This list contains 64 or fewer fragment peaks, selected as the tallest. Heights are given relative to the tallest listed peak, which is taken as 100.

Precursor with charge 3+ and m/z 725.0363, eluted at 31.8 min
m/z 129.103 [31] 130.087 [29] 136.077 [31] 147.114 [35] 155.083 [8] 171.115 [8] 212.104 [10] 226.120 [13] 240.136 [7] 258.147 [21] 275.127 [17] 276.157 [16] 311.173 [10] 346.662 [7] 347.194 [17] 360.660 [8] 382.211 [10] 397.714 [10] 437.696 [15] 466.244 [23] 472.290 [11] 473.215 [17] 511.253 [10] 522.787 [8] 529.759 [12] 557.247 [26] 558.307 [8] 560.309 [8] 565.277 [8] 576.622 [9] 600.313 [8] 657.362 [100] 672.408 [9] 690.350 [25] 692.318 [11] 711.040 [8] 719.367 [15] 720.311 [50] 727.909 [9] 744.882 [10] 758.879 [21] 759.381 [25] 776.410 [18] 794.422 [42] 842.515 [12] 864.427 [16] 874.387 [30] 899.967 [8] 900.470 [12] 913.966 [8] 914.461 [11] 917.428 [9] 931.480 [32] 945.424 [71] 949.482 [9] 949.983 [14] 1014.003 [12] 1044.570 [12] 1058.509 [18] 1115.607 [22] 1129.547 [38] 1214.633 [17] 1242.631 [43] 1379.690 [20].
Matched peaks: 657.362 is y6, 945.424 is b8, 720.311 is b5, 1242.631 is b11, 794.422 is y7, 1129.547 is b10, 147.114 is y1, 931.480 is y8, 129.103 is y1-H2O, 136.077 is imm. Y, 874.387 is b7, 130.087 is y1-NH3, 557.247 is b4, 690.350 is b12++, 759.381 is b13++ isotope, 466.244 is y8++, 1115.607 is y10, 758.879 is b13++, 258.147 is y2-H2O, 1379.690 is b12, 776.410 is y7-H2O, 1058.509 is b9, 1214.633 is a11, 347.194 is y3, 275.127 is int(HH), 473.215 is b8++, 864.427 is b15++, 276.157 is y2, 437.696 is b7++, 719.367 is p-NH3+++, 949.983 is b17++ isotope, 226.120 is int(PGA), 1014.003 is b18++, 1044.570 is y9, 529.759 is b9++, 692.318 is a5, 914.461 is y8-NH3, 397.714 is y7++, 212.104 is int(PN), 511.253 is int(PNVAE), 311.173 is int(PNV), 382.211 is int(PNVA), 917.428 is a8, 949.482 is b17++, 565.277 is b10++, 171.115 is int(VA), 913.966 is b16++, 560.309 is y5, 360.660 is b5++, 155.083 is int(PG), 522.787 is y9++, 558.307 is y10++
Peptide: [Carbamyl]-RDQNYPGAIAIHHPNVAEK - leaning, 65%
Precursor neutral mass: 2172.087 Da

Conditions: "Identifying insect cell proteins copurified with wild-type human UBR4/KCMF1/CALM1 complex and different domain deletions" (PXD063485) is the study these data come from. Material from Trichoplusia ni was analysed. Recorded for this sample: strain: High Five cells; material: purified recombinant human UBR4/KCMF1/CALM1 complex with copurified insect proteins; extract: HisTrap affinity and size-exclusion purification. Proteins were digested with trypsin. The spectra come from Orbitrap Exploris 480, and fragmentation was by HCD.